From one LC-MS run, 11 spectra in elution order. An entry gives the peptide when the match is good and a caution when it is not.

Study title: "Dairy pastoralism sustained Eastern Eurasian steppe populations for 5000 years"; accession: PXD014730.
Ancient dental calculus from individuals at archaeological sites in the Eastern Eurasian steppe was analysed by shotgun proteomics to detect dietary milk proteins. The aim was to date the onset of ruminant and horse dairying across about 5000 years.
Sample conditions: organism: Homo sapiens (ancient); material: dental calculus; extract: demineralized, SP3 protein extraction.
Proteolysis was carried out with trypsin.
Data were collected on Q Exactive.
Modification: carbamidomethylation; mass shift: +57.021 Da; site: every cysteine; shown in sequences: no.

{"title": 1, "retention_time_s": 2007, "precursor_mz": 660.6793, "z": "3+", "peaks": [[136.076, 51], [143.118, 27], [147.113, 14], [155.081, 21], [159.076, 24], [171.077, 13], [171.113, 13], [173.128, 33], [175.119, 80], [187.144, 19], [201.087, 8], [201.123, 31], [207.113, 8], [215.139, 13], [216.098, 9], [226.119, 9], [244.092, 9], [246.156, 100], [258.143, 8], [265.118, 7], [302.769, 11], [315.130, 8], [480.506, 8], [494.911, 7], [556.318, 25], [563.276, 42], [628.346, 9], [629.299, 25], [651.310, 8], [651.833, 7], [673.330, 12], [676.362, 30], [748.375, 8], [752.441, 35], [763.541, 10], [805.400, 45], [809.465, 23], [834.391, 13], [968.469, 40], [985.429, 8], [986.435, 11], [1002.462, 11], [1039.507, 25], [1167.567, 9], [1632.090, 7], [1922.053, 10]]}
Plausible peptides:
  KLNEAKQQAYEITTDAR at M+1 0.95
Backbone bonds with an ion: 8 of 16; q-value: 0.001
Explained peaks:
imm Y	136.076
y1	175.119
internal-IT-CO	187.144
internal-EA	201.087
internal-IT	215.139
internal-NE-CO	216.098
internal-NE	244.092
y2	246.156
internal-NEA	315.130
y5	563.276
y6	676.362
y7	805.400
y8	968.469
y9	1039.507
y10	1167.567

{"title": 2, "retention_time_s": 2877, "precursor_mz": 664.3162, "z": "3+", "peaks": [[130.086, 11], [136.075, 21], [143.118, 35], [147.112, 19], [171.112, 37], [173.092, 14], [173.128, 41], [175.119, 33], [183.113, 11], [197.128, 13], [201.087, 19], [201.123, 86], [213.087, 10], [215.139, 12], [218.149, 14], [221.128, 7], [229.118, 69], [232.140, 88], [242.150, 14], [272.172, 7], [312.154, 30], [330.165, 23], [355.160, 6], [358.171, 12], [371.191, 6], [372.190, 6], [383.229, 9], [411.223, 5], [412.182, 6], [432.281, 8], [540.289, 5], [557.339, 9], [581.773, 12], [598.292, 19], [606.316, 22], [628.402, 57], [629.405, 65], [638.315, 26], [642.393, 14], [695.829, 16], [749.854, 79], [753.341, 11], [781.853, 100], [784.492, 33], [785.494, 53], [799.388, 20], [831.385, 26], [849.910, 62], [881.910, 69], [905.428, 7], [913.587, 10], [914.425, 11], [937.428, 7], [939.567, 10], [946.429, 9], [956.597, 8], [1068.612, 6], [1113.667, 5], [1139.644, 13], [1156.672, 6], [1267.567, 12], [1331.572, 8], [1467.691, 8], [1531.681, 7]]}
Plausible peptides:
  VETVGDDIAW[Trp->Kynurenin]M[Oxidation]RPGPDGR 0.80
  none of these 0.20
Explained peaks:
y1	175.119
a2	201.123
internal-PD	213.087
b2	229.118
y2	232.140
b3-H2O	312.154
b3	330.165
b4-H2O	411.223
y10^2	581.773
y6	598.292
y11-CH4SO^2	606.316
y11^2	638.315
y12^2	695.829
y14-CH4SO^2	749.854
y13^2	753.341
y14^2	781.853
y15-CH4SO^2	799.388
y15^2	831.385
y16-CH4SO^2	849.910
y16^2	881.910
y17-H2O^2	937.428
y17^2	946.429

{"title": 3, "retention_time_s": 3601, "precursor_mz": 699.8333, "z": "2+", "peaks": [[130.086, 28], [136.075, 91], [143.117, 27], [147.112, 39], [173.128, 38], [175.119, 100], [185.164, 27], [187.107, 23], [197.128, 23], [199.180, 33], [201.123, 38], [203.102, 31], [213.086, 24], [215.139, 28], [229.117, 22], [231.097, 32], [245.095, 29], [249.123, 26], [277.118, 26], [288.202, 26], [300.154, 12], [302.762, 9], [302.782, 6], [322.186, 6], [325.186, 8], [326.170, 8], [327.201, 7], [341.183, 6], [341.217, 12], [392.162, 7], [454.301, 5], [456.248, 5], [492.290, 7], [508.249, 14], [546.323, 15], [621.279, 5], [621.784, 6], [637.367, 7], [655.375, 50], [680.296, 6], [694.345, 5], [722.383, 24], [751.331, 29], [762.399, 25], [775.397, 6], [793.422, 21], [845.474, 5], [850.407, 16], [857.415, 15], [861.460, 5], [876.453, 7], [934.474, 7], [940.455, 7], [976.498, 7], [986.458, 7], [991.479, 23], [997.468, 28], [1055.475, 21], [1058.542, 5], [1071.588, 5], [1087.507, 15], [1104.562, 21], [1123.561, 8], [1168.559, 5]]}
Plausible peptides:
  GVPM[Oxidation]FVAGDEFGR at M+1 0.85
  GVP[Oxidation]MFVAGDEFGR at M+1 0.15
The fragments leave the site open.
Backbone bonds with an ion: 7 of 12; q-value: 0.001
Explained peaks under the best match:
y1	175.119
y4	508.249
y11^2	621.279
y11^2 isotope	621.784
y6	680.296
y7	751.331
y8	850.407
y9	997.468

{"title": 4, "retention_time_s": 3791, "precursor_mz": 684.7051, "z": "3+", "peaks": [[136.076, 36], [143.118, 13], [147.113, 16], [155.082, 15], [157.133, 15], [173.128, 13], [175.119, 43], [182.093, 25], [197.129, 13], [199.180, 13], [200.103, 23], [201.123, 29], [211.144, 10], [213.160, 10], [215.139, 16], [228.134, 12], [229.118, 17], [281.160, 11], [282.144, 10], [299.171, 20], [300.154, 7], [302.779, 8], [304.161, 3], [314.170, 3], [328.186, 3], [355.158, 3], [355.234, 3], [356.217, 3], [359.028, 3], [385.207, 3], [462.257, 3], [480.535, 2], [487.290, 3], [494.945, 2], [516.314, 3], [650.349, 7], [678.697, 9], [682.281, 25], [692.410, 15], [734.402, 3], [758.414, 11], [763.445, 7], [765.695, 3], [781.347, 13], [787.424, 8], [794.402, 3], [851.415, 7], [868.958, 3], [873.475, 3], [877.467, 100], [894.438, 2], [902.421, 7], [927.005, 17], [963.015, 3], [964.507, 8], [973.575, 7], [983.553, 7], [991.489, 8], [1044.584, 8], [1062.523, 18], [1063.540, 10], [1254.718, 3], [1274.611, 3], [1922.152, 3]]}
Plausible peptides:
  QAVPLIRPDAPLVGTGM[Dioxidation]ER 0.80
  none of these 0.20
Explained peaks:
y1	175.119
b2-H2O	182.093
internal-VP	197.129
b2	200.103
internal-PL	211.144
internal-LV	213.160
b3-H2O	281.160
b3-NH3	282.144
b3	299.171
y2	304.161
prec-H2O^3	678.697
y6	682.281
internal-PLIRPD	692.410
y7	781.347
y16-NH3^2	868.958
y16^2	877.467
y8	894.438
y17^2	927.005
y9	991.489
b10-NH3	1044.584
y10	1062.523
b12-NH3	1254.718
y12	1274.611

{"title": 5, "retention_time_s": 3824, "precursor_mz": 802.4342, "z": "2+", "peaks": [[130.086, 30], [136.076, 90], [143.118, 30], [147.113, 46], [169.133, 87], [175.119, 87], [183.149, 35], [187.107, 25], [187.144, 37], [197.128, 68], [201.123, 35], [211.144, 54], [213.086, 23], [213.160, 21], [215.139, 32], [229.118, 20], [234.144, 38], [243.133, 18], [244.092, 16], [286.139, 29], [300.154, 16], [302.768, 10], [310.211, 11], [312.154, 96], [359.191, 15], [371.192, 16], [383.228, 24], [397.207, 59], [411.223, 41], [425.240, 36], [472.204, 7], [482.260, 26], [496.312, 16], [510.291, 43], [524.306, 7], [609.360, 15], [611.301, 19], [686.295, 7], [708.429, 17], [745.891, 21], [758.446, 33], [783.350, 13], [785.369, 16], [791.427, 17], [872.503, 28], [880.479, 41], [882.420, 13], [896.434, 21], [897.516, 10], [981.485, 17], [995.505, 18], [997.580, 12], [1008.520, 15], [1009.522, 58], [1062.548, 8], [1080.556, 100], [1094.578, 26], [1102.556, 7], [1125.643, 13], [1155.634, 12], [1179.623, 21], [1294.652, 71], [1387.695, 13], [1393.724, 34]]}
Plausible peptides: no reliable match

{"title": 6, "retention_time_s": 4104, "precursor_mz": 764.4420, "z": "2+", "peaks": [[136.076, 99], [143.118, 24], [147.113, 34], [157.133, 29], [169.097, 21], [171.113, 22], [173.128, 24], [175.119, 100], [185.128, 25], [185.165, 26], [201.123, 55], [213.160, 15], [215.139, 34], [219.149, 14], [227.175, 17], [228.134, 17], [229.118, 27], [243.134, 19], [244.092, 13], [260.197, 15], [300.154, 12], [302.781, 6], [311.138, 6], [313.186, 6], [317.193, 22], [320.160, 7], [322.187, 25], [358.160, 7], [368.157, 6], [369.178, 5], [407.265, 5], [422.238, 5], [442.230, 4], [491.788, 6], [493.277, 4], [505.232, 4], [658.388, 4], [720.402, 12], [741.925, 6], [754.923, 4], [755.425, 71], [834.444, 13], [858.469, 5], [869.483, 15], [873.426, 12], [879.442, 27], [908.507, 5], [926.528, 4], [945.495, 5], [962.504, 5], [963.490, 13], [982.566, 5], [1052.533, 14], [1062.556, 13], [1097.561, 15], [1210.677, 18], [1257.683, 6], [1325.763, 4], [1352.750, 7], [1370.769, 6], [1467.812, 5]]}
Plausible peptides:
  RLTGAGLAELVEAAR at M+1 0.99
Backbone bonds with an ion: 7 of 14; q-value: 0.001
Explained peaks:
y1	175.119
internal-VEA	300.154
internal-AGLA	313.186
y3	317.193
b10^2	491.788
y6	658.388
prec-H2O^2	754.923
prec-NH3^2	755.425
y8	858.469
b9	869.483
b10	982.566
b12	1210.677
y13	1257.683
b14	1352.750
y14	1370.769

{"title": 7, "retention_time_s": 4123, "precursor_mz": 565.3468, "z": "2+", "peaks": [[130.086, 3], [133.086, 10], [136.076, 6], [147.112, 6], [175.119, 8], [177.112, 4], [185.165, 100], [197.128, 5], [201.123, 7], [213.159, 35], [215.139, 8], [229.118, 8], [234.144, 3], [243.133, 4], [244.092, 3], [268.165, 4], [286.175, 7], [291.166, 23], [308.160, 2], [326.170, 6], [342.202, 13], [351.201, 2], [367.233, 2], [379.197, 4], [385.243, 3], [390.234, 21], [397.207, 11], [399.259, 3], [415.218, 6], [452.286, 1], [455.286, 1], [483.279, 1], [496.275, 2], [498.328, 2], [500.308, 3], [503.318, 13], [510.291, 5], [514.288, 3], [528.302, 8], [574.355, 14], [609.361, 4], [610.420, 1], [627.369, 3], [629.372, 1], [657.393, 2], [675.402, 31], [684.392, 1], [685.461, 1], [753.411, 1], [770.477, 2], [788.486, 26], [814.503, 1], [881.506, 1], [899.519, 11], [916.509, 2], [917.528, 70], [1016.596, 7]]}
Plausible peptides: no reliable match

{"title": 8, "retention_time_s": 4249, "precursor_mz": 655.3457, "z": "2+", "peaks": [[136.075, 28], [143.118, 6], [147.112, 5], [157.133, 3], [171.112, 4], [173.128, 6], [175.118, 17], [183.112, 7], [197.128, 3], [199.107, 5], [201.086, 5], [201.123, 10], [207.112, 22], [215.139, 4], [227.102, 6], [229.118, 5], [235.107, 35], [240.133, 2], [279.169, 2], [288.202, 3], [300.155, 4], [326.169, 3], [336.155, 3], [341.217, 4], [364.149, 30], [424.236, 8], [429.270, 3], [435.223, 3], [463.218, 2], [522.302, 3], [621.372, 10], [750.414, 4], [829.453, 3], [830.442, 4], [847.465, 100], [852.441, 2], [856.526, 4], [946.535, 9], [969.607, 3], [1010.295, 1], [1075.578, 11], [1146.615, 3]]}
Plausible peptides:
  YAQ[Deamidated]VPEVSFLR 0.99
Backbone bonds with an ion: 9 of 10; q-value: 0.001
Explained peaks:
imm Y	136.075
y1	175.118
internal-VP	197.128
internal-PE-CO	199.107
internal-AQ[Deamidated]	201.086
internal-Q[Deamidated]V-CO	201.123
a2	207.112
internal-PE	227.102
internal-Q[Deamidated]V	229.118
b2	235.107
y2	288.202
internal-AQ[Deamidated]V	300.155
internal-Q[Deamidated]VP	326.169
a3	336.155
b3	364.149
y7^2	424.236
a4	435.223
b4	463.218
y4	522.302
y5	621.372
y6	750.414
y7-H2O	829.453
y7-NH3	830.442
y7	847.465
y8	946.535
y9	1075.578
y10	1146.615

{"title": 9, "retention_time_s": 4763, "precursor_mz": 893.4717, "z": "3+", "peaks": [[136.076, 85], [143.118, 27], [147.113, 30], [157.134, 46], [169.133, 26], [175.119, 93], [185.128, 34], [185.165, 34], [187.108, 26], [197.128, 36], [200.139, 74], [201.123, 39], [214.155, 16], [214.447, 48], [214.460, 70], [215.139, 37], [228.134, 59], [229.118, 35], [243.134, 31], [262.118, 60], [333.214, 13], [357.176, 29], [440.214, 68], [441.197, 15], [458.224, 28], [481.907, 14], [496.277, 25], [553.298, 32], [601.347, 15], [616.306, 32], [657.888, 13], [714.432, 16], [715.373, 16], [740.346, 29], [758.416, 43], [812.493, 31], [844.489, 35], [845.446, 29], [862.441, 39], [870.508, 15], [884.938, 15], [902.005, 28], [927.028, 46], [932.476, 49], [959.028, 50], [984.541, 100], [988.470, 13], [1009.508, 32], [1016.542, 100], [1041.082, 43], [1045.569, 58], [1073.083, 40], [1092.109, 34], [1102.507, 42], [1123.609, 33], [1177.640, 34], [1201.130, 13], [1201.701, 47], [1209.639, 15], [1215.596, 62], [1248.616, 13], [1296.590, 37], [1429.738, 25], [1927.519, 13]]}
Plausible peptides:
  ALTDKIGDKVQLVGDDFFVTNPER at M+1 0.90
Backbone bonds with an ion: 8 of 23; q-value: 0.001
Explained peaks:
a2	157.134
y1	175.119
b2	185.128
y5	616.306
y6	715.373
y7	862.441
y16^2	932.476
y8	1009.508
y11	1296.590

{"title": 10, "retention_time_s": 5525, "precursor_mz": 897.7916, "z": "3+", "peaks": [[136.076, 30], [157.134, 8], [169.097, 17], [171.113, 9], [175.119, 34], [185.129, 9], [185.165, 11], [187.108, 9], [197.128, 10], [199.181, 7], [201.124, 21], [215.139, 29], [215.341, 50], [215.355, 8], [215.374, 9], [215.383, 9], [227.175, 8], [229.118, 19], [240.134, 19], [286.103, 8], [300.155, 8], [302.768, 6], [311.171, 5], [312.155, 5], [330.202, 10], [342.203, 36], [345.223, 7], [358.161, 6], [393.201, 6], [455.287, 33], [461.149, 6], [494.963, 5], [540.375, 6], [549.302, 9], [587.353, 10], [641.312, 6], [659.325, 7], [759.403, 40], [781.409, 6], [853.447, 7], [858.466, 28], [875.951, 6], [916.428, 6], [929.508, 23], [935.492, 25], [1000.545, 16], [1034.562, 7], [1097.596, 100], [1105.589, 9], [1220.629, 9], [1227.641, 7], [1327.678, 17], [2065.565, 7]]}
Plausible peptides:
  EIDSTLSSISESLTEPAAVGDLEGLR at M+2 0.90
Backbone bonds with an ion: 11 of 25; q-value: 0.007
Explained peaks:
internal-PA	169.097
internal-AV	171.113
y1	175.119
internal-LS	201.124
a2	215.139
internal-ID	229.118
internal-PAA	240.134
internal-LEG	300.155
y3	345.223
b3	358.161
y11^2	549.302
y5	587.353
b6-H2O	641.312
b6	659.325
y7	759.403
y8	858.466
y9	929.508
y10	1000.545
y11	1097.596
y13	1327.678

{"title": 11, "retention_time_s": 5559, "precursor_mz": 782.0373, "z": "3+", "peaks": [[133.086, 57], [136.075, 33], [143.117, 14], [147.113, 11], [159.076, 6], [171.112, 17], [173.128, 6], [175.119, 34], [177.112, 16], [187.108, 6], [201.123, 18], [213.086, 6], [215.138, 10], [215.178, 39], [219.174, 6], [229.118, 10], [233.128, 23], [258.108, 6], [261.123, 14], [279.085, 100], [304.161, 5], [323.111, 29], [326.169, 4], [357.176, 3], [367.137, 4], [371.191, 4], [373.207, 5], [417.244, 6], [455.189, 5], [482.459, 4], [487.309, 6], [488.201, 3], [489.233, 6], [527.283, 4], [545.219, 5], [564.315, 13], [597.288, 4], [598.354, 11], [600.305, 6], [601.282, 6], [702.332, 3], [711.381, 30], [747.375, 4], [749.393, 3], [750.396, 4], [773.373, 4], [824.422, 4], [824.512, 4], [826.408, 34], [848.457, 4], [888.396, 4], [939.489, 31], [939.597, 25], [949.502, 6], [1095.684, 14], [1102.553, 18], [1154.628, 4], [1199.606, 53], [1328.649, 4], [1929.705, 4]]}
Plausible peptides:
  LSN[Deamidated]GEVTDAQEPYLDFFLER 0.95
Backbone bonds with an ion: 14 of 19; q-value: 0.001
Explained peaks:
imm Y	136.075
a2	173.128
y1	175.119
b2	201.123
y2	304.161
y3	417.244
internal-PYLD	489.233
y4	564.315
y9^2	600.305
b6	601.282
b7	702.332
y5	711.381
y6	826.408
b9	888.396
y7	939.489
y8	1102.553
y9	1199.606
y10	1328.649